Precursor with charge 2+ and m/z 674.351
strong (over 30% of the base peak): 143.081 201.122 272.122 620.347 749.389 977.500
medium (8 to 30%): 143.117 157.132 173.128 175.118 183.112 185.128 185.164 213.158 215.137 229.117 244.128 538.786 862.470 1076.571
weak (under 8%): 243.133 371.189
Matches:
1. AAEVDLEGAGLFR: firm
Mods: none
Formula: C59H94N16O20
Calculated mass: 1346.6830 Da
Matched intensity: 83%
Backbone bonds with an ion: 7 of 12
Stretches of unproven order: G8-F12
Peak annotations:
y9 977.50
b3 272.12
b2 143.08
y7 749.39
y6 620.35
EV-CO internal 201.12
y1 175.12
y10 1076.57
y10++ 538.79
y8 862.47
EV internal 229.12
LE-CO internal 215.14
a3 244.13
b4 371.19
LE internal 243.13

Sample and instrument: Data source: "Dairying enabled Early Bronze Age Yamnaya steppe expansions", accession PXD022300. Ancient dental calculus from individuals of the western Eurasian steppe, from the Eneolithic to the Late Bronze Age, was analysed by shotgun palaeoproteomics. The aim was to detect dietary milk proteins and their animal source, and to test whether dairying began at the start of the Early Bronze Age. Each run is one individual's calculus extract. Sample conditions: organism: Homo sapiens; material: dental calculus (ancient). For digestion, trypsin was used. Instrument = Q Exactive HF.